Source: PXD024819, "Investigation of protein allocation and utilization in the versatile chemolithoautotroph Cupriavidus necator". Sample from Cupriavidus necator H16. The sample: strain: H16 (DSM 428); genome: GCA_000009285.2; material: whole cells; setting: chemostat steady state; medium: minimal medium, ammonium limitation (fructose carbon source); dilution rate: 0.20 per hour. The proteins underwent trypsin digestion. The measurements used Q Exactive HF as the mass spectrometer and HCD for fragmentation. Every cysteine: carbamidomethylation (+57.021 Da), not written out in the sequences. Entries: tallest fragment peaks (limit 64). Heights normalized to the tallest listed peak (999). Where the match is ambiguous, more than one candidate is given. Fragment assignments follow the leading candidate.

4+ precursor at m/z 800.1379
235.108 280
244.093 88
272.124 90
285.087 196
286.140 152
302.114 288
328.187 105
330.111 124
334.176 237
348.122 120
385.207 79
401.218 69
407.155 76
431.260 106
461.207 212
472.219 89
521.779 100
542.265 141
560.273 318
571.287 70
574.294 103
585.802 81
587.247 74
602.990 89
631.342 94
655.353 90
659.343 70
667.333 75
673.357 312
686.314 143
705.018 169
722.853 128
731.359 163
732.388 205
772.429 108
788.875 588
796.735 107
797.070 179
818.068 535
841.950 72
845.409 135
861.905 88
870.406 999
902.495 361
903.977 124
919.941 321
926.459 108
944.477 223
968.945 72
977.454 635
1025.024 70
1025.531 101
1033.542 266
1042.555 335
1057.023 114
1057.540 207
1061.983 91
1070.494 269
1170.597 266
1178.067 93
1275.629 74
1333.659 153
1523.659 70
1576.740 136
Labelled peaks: {"431.260": "y4", "631.342": "y6 +AE", "732.388": "y7 +T", "902.495": "y9 +GI", "1033.542": "y10 +M", "1170.597": "y11 +H", "585.802": "y11^2", "1333.659": "y12 +Y", "667.333": "y12^2", "731.359": "y13^2 +Q", "1576.740": "y14 +N(deam)", "788.875": "y14^2", "870.406": "y15^2 +Y", "919.941": "y16^2 +V", "977.454": "y17^2 +D", "1070.494": "y18^2 +W", "328.187": "b3 +LVD", "560.273": "b5 +TM", "673.357": "b6 +I", "772.429": "b7 +V", "944.477": "b9 +DG", "722.853": "y13-NH3^2", "968.945": "y17-NH3^2", "1061.983": "y18-NH3^2", "542.265": "b5-H2O", "655.353": "b6-H2O", "926.459": "b9-H2O", "244.093": "int. N(deam)Q", "272.124": "int. VDG", "286.140": "int. DGL", "302.114": "int. WD", "330.111": "int. DTM-H2O", "348.122": "int. DTM", "385.207": "int. IVDG", "407.155": "int. YN(deam)Q", "461.207": "int. DTMI", "472.219": "int. DGLW"}
Match: LVDTMIVDGLWDVYN(deam)QYHMGITAENVAK isolated at M+1
Assignment confidence: 0.85
Alternatives: none close
Modifications: deamidation on N15 | Molecular formula: C143H218N34O45S2 | Backbone bonds with an ion: 18 of 27 | Source protein: Acetyl-CoA acetyltransferase (phaA, P14611) | Stretches of unproven order: L1-D3, T4-M5, D8-G9, G20-I21, A23-E24, N25-K28